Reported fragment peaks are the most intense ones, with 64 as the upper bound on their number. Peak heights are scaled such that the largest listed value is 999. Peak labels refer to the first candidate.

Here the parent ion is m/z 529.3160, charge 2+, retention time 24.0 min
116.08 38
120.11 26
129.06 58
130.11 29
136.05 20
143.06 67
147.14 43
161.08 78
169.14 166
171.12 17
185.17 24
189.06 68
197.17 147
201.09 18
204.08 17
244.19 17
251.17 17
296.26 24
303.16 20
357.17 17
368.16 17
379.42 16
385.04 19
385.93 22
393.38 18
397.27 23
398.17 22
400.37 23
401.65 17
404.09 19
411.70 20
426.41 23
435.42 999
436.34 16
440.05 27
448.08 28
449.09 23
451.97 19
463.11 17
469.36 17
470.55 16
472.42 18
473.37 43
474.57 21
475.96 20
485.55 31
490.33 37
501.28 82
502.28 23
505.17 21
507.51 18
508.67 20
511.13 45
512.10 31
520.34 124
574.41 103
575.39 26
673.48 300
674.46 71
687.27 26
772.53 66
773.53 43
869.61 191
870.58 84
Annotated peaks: 147.14 (y1 +K), 473.37 (y5), 574.41 (y6 +T), 673.48 (y7 +V), 772.53 (y8 +V), 869.61 (y9 +P), 435.42 (y9(2+)), 189.06 (b2 +ST), 129.06 (y1-H2O), 161.08 (a2), 520.34 (precursor-H2O(2+)), 575.39 (y6 isotope), 674.46 (y7 isotope), 773.53 (y8 isotope), 870.58 (y9 isotope)
Top candidate: STPVVTGLGVK (very high)
Modified residues: none | Elemental formula: C47H84N12O15 | Error: -0.4 ppm | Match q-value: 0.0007 | Protein: Cellulosome anchoring protein cohesin region (Ccel_0728, B8I7V0) | Protein positions: 1400-1410 | Neutral mass: 1056.617 Da | Termini: one end was not made by the enzyme | Order not fixed by the main ion series: S1-T2, G7-V10

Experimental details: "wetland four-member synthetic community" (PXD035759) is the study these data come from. Experimental condition: organism: Ruminiclostridium cellulolyticum + Desulfovibrio vulgaris + Methanospirillum hungatei + Methanosaeta concilii; strain: H10 + Hildenborough + JF-1 + GP6; material: cells (quad-culture cell pellet); medium: modified VM medium with 10 g/L cellulose. Protein cleavage by trypsin. Tandem mass spectra were obtained on LTQ Orbitrap Elite by means of HCD fragmentation. Fragment masses are of low resolution, good to about 0.5 m/z.